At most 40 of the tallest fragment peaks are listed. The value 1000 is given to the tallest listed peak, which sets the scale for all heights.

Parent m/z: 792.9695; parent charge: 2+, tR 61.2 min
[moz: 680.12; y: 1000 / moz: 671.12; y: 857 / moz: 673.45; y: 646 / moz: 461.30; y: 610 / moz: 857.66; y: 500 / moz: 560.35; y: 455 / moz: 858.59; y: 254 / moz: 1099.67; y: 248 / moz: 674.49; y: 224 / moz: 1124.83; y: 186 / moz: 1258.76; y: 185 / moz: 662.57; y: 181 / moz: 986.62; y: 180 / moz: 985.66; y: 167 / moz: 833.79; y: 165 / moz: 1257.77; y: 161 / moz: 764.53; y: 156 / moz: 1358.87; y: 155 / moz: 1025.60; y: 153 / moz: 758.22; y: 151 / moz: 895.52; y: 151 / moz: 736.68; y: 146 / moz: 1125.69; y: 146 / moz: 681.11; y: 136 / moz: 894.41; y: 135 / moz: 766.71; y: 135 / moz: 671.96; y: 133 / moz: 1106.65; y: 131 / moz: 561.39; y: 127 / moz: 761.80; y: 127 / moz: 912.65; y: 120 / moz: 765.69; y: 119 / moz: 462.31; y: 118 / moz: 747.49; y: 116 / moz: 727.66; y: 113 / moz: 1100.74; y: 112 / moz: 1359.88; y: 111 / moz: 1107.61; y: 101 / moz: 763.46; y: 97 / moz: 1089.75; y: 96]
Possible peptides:
* LLTGTNQALLVNVTK, very high, 99%
Modifications: none
Chemical formula: C70H125N19O22
Monoisotopic mass: 1583.9247 Da
Mass error: -0.1 ppm
From protein: Outer dynein arm docking complex subunit 2 (ARMC4, A0A8V0XG65)
Residues: 857-871
Observed mass: 1583.924 Da
Stretches of unproven order: G4-T5, A8-L9, N12-K15
Ions assigned:
[moz: 680.12; y: 1000; ann: y13++ / moz: 671.12; y: 857; ann: y13-H2O++ / moz: 673.45; y: 646; ann: y6 / moz: 461.30; y: 610; ann: y4 / moz: 857.66; y: 500; ann: y8 / moz: 560.35; y: 455; ann: y5 / moz: 858.59; y: 254; ann: y8 iso1 / moz: 1099.67; y: 248; ann: y10 / moz: 674.49; y: 224; ann: y6 iso1 / moz: 1124.83; y: 186; ann: b11 / moz: 1258.76; y: 185; ann: none / moz: 662.57; y: 181; ann: none / moz: 986.62; y: 180; ann: none / moz: 985.66; y: 167; ann: y9 / moz: 833.79; y: 165; ann: none / moz: 1257.77; y: 161; ann: y12 / moz: 764.53; y: 156; ann: none / moz: 1358.87; y: 155; ann: y13 / moz: 1025.60; y: 153; ann: b10 / moz: 758.22; y: 151; ann: none / moz: 895.52; y: 151; ann: b9-NH3 / moz: 736.68; y: 146; ann: y14++ / moz: 1125.69; y: 146; ann: b11 iso1 / moz: 681.11; y: 136; ann: none / moz: 894.41; y: 135; ann: none / moz: 766.71; y: 135; ann: none / moz: 671.96; y: 133; ann: none / moz: 1106.65; y: 131; ann: b11-H2O / moz: 561.39; y: 127; ann: y5 iso1 / moz: 761.80; y: 127; ann: none / moz: 912.65; y: 120; ann: b9 / moz: 765.69; y: 119; ann: none / moz: 462.31; y: 118; ann: y4 iso1 / moz: 747.49; y: 116; ann: none / moz: 727.66; y: 113; ann: none / moz: 1100.74; y: 112; ann: y10 iso1 / moz: 1359.88; y: 111; ann: y13 iso1 / moz: 1107.61; y: 101; ann: b11-H2O iso1 / moz: 763.46; y: 97; ann: none / moz: 1089.75; y: 96; ann: none]

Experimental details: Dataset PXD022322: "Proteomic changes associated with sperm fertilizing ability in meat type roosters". The sample was obtained from Gallus gallus. Digest: trypsin. For these measurements the instrument was LTQ Orbitrap Velos. The fragment scans are low resolution (about ±0.5 m/z).